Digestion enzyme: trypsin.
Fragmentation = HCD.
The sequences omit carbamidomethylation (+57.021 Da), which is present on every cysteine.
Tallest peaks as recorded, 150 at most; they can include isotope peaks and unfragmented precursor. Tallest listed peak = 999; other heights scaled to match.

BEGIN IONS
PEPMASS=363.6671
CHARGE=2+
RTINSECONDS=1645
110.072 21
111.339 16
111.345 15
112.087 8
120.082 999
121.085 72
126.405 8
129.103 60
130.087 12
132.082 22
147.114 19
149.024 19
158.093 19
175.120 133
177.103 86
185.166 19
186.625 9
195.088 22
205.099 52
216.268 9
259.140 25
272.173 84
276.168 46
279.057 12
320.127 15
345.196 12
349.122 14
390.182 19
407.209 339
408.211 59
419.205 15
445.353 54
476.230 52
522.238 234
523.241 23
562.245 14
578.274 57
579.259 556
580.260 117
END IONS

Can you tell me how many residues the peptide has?
It has 6 residues.

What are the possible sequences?
FGN(+0.98)MTR [0.99]

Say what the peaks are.
175.120 y1, 276.168 y2, 407.209 y3, 522.238 y4, 579.259 y5, 205.099 b2, 320.127 b3, 158.093 y1-NH3, 259.140 y2-NH3, 390.182 y3-NH3, 177.103 a2, 112.087 R-NH3 immonium, 120.082 F immonium, 121.085 F immonium isotope, 408.211 y3 isotope, 523.241 y4 isotope, 580.260 y5 isotope

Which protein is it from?
Ras-related protein Rab-32 (RAB32, Q13637), residues 88 to 93; number of other genes with the same peptide: 1.

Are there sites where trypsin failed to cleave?
No missed sites.

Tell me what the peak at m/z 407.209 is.
m/z: 407.209 | Ion: y3 | Description: the last 3 residues (MTR), charge 1+

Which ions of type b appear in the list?
b2 and b3.